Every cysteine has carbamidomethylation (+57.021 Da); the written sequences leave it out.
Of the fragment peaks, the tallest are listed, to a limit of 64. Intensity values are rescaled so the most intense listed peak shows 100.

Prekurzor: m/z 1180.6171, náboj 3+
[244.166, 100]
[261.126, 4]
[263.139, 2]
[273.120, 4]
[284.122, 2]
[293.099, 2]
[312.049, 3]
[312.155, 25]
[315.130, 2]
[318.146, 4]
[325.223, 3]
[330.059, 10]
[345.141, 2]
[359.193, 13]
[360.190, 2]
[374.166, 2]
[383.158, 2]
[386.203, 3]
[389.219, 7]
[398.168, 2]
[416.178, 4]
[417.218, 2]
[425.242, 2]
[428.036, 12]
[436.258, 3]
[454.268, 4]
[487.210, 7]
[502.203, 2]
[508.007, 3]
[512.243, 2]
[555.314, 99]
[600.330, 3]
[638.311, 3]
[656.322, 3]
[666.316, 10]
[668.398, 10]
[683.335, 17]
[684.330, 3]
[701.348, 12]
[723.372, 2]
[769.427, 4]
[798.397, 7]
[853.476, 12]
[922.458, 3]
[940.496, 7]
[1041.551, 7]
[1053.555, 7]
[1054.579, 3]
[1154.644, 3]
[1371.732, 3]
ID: TIATENAPAAIGPYVQGVDLGSM(+15.99)IITSGQIPVDPK
Certainty: very likely, 90%
Modified residues: oxidation on M23
Precursor error: +1.9 ppm
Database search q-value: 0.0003
Precursor neutral mass: 3538.829 Da
Order taken from the database: T1-A7, A9-I11, G12-I24, T26-S27, G28-Q29, P31-V32, P34-K35
Peak assignments: 244.166 [y(2)], 261.126 [internal PY], 263.139 [internal YV], 273.120 [internal SGQ], 312.155 [internal PVD], 315.130 [internal ENA], 318.146 [internal GPY], 345.141 [internal TEN], 359.193 [y(3)], 360.190 [internal PYV], 374.166 [internal TSGQ], 386.203 [internal SGQI], 416.178 [internal ATEN], 425.242 [internal IPVD], 555.314 [y(5)], 668.398 [y(6)], 683.335 [b(7)-H2O], 684.330 [b(7)-NH3], 701.348 [b(7)], 798.397 [b(8)], 853.476 [y(8)], 922.458 [b(10)-H2O], 1041.551 [y(10)], 1053.555 [b(11)], 1154.644 [y(11)], 1371.732 [y(27)^2]

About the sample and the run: The biological material was derived from Klebsiella pneumoniae. enzyme=trypsin. The data come from TripleTOF 5600.